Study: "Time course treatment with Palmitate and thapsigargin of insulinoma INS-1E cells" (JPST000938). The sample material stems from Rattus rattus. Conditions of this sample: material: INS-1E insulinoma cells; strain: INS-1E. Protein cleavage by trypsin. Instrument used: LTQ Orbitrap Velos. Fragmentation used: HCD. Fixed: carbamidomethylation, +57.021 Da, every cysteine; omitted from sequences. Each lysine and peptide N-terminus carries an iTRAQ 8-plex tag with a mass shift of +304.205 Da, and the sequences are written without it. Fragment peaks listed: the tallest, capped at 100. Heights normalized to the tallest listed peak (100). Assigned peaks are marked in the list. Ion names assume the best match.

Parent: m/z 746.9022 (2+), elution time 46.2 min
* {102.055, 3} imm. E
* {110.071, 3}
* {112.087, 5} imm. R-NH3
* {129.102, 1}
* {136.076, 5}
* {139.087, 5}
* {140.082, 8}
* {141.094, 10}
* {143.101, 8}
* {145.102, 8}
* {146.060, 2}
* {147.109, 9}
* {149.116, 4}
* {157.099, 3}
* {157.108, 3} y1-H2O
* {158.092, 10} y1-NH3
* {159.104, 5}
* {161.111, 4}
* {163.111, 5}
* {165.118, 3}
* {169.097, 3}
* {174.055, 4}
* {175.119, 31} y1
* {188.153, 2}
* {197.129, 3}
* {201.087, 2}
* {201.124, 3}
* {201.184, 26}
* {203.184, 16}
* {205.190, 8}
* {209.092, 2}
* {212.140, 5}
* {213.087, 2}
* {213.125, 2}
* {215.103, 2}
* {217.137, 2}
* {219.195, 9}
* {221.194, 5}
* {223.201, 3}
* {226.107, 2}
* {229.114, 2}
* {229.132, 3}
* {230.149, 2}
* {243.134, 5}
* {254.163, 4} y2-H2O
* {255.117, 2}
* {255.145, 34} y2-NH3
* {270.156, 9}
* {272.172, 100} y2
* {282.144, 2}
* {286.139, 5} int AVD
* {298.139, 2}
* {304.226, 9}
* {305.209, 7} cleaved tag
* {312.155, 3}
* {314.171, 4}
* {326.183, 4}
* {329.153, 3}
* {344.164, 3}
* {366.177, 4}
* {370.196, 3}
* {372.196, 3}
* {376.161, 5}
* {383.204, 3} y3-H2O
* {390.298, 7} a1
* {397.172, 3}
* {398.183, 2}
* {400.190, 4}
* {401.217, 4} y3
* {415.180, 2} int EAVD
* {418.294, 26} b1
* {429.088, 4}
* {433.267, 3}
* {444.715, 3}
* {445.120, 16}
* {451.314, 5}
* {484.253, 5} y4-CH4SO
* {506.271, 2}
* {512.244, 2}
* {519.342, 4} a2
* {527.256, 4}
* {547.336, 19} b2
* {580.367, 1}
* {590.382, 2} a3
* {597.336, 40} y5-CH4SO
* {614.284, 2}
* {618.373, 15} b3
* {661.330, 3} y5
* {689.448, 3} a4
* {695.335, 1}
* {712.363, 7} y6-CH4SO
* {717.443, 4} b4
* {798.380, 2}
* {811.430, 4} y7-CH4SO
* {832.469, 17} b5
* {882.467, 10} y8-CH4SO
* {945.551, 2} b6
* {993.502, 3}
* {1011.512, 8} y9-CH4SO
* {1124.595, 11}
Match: LEAVDLM[Oxidation]EPR, very high, 99%
Mods: oxidation on M7 | Molecular formula: C57[13C]7H109N16[15N]O21S | Monoisotopic mass: 1491.7910 Da | Precursor mass error: -0.8 ppm | Share of listed intensity explained: 55% | Measured neutral mass: 1491.790 Da